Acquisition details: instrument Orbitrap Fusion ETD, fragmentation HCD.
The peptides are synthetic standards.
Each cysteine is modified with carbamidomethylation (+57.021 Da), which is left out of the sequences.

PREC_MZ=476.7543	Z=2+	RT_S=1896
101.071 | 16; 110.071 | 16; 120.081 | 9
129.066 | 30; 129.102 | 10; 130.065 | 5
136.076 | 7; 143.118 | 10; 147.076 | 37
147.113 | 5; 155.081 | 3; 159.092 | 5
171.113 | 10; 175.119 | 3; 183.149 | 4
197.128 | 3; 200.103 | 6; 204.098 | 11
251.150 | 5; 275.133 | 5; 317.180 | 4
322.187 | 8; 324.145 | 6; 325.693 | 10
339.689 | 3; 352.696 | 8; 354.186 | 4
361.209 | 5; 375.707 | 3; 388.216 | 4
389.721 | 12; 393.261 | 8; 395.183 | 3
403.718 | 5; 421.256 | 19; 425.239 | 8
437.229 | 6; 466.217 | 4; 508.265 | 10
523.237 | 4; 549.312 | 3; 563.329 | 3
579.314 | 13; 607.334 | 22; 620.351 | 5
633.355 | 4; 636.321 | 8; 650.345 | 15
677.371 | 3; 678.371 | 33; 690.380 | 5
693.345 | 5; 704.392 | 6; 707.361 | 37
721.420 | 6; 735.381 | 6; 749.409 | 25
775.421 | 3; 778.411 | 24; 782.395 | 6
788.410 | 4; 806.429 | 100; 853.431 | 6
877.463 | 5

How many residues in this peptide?
10 residues.

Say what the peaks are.
y2 +AG at 147.08, y3 +G at 204.10, y4 +A at 275.13, y8 at 782.40, y9 +A at 853.43, b2 +VA at 171.11, b4 +LH at 421.26, b5 +W at 607.33, b6 +A at 678.37, b6(2+) at 339.69, b7 +A at 749.41, b8 +G at 806.43, b8(2+) at 403.72, b9 +A at 877.46, y2-H2O at 129.07, a2 at 143.12, a4 at 393.26, a7 at 721.42, AAG internal at 200.10, LH internal at 251.15, ALH internal at 322.19, HW internal at 324.15, HWA internal at 395.18, LHW internal at 437.23, HWAA internal at 466.22, ALHW internal at 508.27, immonium H at 110.07, immonium W at 159.09

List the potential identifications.
* VALHWAAGAG, 99%

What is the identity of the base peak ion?
The identity of the m/z 806.429 peak is b8: the first 8 residues (VALHWAAG), charge 1+.

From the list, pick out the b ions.
b2, b4, b5, b6, b7, b8 and b9.

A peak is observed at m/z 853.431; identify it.
It is y9 at m/z 853.431: the last 9 residues (ALHWAAGAG), charge 1+.